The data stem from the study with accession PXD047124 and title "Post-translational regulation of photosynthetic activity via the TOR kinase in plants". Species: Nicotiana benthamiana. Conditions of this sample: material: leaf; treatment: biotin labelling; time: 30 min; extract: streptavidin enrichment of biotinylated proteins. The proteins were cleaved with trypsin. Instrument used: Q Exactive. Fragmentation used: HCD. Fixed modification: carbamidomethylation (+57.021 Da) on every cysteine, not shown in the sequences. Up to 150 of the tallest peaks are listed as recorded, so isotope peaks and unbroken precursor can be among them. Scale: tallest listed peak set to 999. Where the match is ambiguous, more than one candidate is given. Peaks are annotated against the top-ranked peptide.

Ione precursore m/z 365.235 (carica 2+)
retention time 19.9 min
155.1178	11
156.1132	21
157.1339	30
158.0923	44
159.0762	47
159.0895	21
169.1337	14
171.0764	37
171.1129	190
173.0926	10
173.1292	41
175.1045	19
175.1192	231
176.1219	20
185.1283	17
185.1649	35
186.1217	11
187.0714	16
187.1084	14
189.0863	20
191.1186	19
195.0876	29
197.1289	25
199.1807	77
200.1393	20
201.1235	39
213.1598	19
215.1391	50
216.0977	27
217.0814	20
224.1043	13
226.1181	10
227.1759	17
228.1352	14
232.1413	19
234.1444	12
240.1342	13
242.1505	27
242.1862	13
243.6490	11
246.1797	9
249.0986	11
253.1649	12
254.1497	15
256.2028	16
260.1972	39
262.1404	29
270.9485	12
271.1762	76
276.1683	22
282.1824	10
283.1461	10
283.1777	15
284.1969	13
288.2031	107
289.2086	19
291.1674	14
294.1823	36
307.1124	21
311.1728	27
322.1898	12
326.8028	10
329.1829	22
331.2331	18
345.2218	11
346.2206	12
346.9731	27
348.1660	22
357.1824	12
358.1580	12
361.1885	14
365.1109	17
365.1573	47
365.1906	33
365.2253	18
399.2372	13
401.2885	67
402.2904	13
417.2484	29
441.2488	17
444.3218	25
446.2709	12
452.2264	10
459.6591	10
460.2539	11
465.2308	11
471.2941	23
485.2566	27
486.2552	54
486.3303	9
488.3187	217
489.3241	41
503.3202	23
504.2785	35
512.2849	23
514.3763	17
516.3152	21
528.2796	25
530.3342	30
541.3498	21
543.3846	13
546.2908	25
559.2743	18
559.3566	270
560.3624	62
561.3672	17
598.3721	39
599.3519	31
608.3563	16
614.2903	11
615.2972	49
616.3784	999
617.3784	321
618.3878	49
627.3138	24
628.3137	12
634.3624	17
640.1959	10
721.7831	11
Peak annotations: 175.1192 is y1 +R; 288.2031 is y2 +I; 401.2885 is y3 +L; 488.3187 is y4 +S; 559.3566 is y5 +A; 616.3784 is y6 +G; 171.1129 is b2 +IG; 242.1505 is b3 +A; 329.1829 is b4 +S; 158.0923 is y1-17; 271.1762 is y2-17; 471.2941 is y4-17; 541.3498 is y5-18; 598.3721 is y6-18; 599.3519 is y6-17; 311.1728 is b4-18; 159.0762 is int AS; 173.1292 is int SL-28; 199.1807 is int LI-28; 201.1235 is int SL; 216.0977 is int GAS; 227.1759 is int LI; 176.1219 is y1 isotope; 289.2086 is y2 isotope; 402.2904 is y3 isotope; 489.3241 is y4 isotope; 560.3624 is y5 isotope; 561.3672 is y5 2nd isotope; 617.3784 is y6 isotope
Interpretation: IGASLIR (confidence 50%) or LGASILR (confidence 50%)
Precursor neutral mass: 728.455 Da